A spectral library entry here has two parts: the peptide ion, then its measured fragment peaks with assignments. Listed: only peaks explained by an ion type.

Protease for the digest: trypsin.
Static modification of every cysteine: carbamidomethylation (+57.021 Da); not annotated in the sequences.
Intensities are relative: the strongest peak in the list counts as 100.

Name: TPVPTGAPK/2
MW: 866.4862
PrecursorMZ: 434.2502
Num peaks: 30
129.102 7 y1-H2O+
130.086 2 y1-NH3+
147.113 5 y1+
169.133 29 int PV-CO
171.113 22 a2+
181.097 3 b2-H2O+
197.128 15 int PV
199.107 29 b2+
226.155 7 y2-H2O+
238.118 1 int PTG-H2O
244.165 31 y2+
256.129 5 int PTG
280.165 4 b3-H2O+
285.665 14 y6++
298.176 13 b3+
315.201 2 y3+
327.166 20 int PTGA
335.199 1 y7++
372.223 6 y4+
383.726 5 y8++
424.216 2 int PTGAP
425.245 1 precursor-H2O++
473.271 6 y5+
523.287 2 int PVPTGA
552.312 6 y6-H2O+
570.323 100 y6+
606.323 2 b7-H2O+
624.335 1 b7+
669.391 16 y7+
766.445 6 y8+
How sure: high

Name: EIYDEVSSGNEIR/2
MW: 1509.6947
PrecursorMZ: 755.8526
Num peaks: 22
136.076 41 Imm-Y
175.119 19 y1+
215.139 61 a2+
229.117 4 int EV
243.134 18 b2+
245.077 18 int DE
279.097 25 int YD
288.203 17 y2+
344.145 4 int DEV
388.186 9 b3-H2O+
408.139 30 int YDE
503.213 10 b4-H2O+
588.309 16 y5+
650.267 5 b5+
675.340 27 y6+
691.326 28 y12++
762.373 100 y7+
861.441 56 y8+
972.475 4 y9-H2O+
990.485 31 y9+
1105.511 43 y10+
1268.574 43 y11+
How sure: high